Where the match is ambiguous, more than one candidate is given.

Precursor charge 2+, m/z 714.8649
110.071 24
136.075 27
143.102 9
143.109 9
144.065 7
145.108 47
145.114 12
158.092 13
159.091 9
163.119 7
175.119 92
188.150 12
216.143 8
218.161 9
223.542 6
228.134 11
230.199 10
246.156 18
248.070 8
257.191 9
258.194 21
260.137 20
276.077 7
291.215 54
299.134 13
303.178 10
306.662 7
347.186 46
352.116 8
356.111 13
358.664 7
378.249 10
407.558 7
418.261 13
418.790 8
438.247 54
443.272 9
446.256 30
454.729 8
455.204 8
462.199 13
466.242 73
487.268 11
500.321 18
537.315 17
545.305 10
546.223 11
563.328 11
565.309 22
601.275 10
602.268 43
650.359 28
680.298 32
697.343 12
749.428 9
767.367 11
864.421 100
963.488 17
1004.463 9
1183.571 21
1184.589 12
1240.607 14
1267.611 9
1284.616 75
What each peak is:
175.119: y1 +R
767.367: y6
864.421: y7 +P
963.488: y8 +V
1183.571: y10 +GY
246.156: b1 +(+144.10)-T
303.178: b2 +G
466.242: b3 +Y
565.309: b4 +V
158.092: y1-NH3
218.161: a1
438.247: a3
537.315: a4
299.134: internal PSN
462.199: internal PSNY
136.075: immonium Y
145.108: intact tag
Matches:
- (+144.10)-TGYVPSNYVER, secure
Modified residues: an iTRAQ 4-plex tag on the N-terminus
Molecular formula: C61[13C]3H97N16[15N]O20
Bond coverage: 6 of 10
Residues whose order the peaks leave open: S6-E10

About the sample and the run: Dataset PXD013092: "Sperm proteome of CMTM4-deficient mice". The sample was prepared from Mus musculus. Recorded for this sample: material: sperm; itraq mix: Cmtm4 knockout and wild type. Proteins were cut into peptides with trypsin. The measurements were made on Q Exactive.